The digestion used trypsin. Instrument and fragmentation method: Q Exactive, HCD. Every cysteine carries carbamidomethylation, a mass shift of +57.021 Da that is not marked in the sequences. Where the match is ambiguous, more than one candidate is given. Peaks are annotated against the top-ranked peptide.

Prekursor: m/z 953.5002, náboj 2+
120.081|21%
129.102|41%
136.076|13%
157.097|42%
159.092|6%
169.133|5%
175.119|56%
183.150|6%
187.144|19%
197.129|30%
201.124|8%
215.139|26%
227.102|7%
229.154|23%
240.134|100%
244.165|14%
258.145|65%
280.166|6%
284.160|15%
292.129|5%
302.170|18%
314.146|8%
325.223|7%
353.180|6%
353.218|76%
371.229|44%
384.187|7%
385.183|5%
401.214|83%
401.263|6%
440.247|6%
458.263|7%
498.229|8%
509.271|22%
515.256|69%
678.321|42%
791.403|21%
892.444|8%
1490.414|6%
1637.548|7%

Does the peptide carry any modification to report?
Yes. Mods: carbamylation on the N-terminus.

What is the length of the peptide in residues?
16 residues in total.

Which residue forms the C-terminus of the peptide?
R (arginine).

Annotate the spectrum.
a1 at 129.102, imm(Y) at 136.076, b1 at 157.097, y1 at 175.119, int TI-CO at 187.144, int TI-H2O at 197.129, int IS at 201.124, int TI at 215.139, int PE at 227.102, b2-H2O at 240.134, b2 at 258.145, int TIS-H2O at 284.160, int TIS at 302.170, b3-H2O at 353.218, b3 at 371.229, y3-NH3 at 384.187, y3 at 401.214, b4-H2O at 440.247, b4 at 458.263, y4-NH3 at 498.229, y4 at 515.256, y5 at 678.321, y6 at 791.403, y7 at 892.444

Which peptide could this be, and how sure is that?
[Carbamyl]-ITISSLQDLTLYNPER - strong, 90%